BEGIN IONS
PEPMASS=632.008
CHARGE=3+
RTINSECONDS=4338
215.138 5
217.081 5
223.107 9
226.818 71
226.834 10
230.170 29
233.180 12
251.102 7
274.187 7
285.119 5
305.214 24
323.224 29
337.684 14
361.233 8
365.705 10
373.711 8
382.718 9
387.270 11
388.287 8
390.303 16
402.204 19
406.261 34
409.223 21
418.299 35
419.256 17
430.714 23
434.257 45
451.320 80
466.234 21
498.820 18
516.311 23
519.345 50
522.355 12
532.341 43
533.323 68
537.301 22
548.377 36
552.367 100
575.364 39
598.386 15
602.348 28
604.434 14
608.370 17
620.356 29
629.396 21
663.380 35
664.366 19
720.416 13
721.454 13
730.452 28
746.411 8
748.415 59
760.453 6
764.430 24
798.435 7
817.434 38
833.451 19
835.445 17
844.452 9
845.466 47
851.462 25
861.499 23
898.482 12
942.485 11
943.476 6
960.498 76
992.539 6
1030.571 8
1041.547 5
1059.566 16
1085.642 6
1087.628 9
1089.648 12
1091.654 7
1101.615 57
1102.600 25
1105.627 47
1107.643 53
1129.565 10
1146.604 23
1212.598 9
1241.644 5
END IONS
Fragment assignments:
274.187: y2
387.270: y3
516.311: y4
629.396: y5
730.452: y6
845.466: y7
960.498: y8
1059.566: y9
1146.604: y10
434.257: b1
533.323: b2
620.356: b3
748.415: b4
835.445: b5
942.485: y8-H2O
943.476: y8-NH3
1041.547: y9-H2O
1129.565: y10-NH3
602.348: b3-H2O
817.434: b5-H2O
406.261: a1
720.416: a4
305.214: tag ion
Candidate peptides:
1) [TMTpro]-EVSQSVDDTIELVR, 99%
Modifications: a TMTpro tag on the N-terminus; Molecular formula: C74[13C]7H137N19[15N]2O30; Calculated mass: 1893.0016 Da; Share of listed intensity explained: 33%; Bond coverage: 12 of 13; Observed mass: 1893.002 Da; Order not shown by the fragments: V13-R14

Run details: Protease: trypsin. MS used: Orbitrap Fusion Lumos.